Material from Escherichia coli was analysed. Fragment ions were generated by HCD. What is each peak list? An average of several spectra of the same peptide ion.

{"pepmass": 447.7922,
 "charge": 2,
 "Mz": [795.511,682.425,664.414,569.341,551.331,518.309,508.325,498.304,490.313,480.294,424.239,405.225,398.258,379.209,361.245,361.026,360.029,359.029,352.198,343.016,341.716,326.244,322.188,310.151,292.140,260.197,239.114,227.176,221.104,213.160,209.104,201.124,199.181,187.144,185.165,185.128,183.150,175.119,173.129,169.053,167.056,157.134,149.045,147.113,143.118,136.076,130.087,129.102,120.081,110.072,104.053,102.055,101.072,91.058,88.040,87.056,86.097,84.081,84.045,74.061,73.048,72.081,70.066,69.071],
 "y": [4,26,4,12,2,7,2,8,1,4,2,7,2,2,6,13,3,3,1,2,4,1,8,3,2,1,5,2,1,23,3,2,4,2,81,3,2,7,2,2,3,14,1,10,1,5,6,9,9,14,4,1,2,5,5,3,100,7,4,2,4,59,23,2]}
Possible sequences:
- VILAHTIK (secure, 99%)
Modified residues: none | Molecular formula: C42H75N11O10 | Theoretical neutral mass: 893.5698 Da | Matched intensity: 77% | Cleavages seen: 7 of 7 | Protein match: Pyruvate dehydrogenase E1 component (aceE, P0AFG8) | Position in protein: 386-393 | Order not fixed by the main ion series: none
Labelled peaks: 147.113 -> y1 +K, 260.197 -> y2 +I, 361.245 -> y3 +T, 498.304 -> y4 +H, 569.341 -> y5 +A, 682.425 -> y6 +L, 341.716 -> y6++, 795.511 -> y7 +I, 398.258 -> y7++, 213.160 -> b2 +VI, 326.244 -> b3 +L, 129.102 -> y1-H2O, 130.087 -> y1-NH3, 480.294 -> y4-H2O, 551.331 -> y5-H2O, 664.414 -> y6-H2O, 185.165 -> a2, 157.134 -> internal-LA-CO, 185.128 -> internal-LA, 199.181 -> internal-IL-CO, 209.104 -> internal-AH, 221.104 -> internal-HT-H2O, 227.176 -> internal-IL, 239.114 -> internal-HT, 292.140 -> internal-AHT-H2O, 310.151 -> internal-AHT, 322.188 -> internal-LAH, 352.198 -> internal-HTI, 72.081 -> imm. V, 74.061 -> imm. T, 84.081 -> imm. K-NH3, 86.097 -> imm. L/I, 110.072 -> imm. H